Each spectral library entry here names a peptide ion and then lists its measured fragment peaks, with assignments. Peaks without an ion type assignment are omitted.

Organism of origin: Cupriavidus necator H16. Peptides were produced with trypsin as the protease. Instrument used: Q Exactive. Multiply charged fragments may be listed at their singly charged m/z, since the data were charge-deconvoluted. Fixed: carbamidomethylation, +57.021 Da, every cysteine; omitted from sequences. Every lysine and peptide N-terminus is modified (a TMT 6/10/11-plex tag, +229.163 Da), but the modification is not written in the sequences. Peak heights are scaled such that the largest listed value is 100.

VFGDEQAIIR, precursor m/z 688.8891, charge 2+
1376.775 100 prec;
1089.581 7 b8;
1048.545 16 y9;
976.496 20 b7;
959.476 12 b7-NH3;
905.460 14 b6;
901.476 7 y8;
777.400 13 b5;
729.428 21 y6;
648.358 21 b4;
600.386 9 y5;
476.309 6 b2;
472.327 3 y4;
329.241 25 b1;
301.246 26 a1;
288.205 4 y2;
271.178 7 y2-NH3;
230.172 79 intact tag;
175.120 41 y1;
158.093 6 y1-NH3;
120.082 6 immonium F;
112.088 4 immonium R-NH3;
102.056 6 immonium E;
101.072 5 immonium Q
Conf.: 99%

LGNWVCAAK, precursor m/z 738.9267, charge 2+
1476.840 100 prec;
1134.595 8 y8;
1101.572 4 b8;
1077.572 2 y7;
1030.536 4 b7;
1002.541 2 a7;
963.529 4 y6;
959.499 6 b6;
931.502 2 a6;
799.467 7 b5;
777.450 9 y5;
771.474 4 a5;
700.399 11 b4;
678.382 16 y4;
672.404 11 a4;
518.352 7 y3;
514.321 11 b3;
486.325 3 a3;
447.314 7 y2;
400.277 5 b2;
376.277 14 y1;
358.152 2 int. GNW;
343.256 9 b1;
315.261 9 a1;
230.171 47 intact tag;
159.092 3 immonium W
Conf.: 99%

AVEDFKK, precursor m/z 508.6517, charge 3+
1523.944 100 prec;
1223.742 7 y6;
1148.675 2 b6;
1124.674 5 y5;
995.633 3 y4;
880.604 26 y3;
644.346 13 b4;
529.320 4 b3;
400.277 5 b2;
376.277 11 y1;
372.283 2 a2;
301.208 8 b1;
273.213 5 a1;
230.171 36 intact tag;
120.081 2 immonium F
Conf.: 98%

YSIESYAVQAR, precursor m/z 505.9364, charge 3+
809.427 13 b5;
794.416 10 y7;
791.409 13 b5-H2O;
722.394 19 b4;
707.385 9 y6;
593.350 18 b3;
575.342 4 b3-H2O;
565.356 8 a3;
544.322 29 y5;
480.268 32 b2;
473.283 19 y4;
462.256 5 b2-H2O;
452.272 4 a2;
393.235 11 b1;
374.215 16 y3;
357.189 6 y3-NH3;
251.104 4 int. SY;
246.157 12 y2;
230.171 62 intact tag;
229.131 4 y2-NH3;
228.136 5 int. VQ;
223.109 9 int. SY-CO;
200.140 7 int. VQ-CO;
175.120 45 y1;
171.114 4 int. AV;
158.093 13 y1-NH3;
143.119 15 int. AV-CO;
136.076 100 immonium Y;
112.088 14 immonium R-NH3;
102.056 18 immonium E;
101.072 10 immonium Q
Conf.: 99%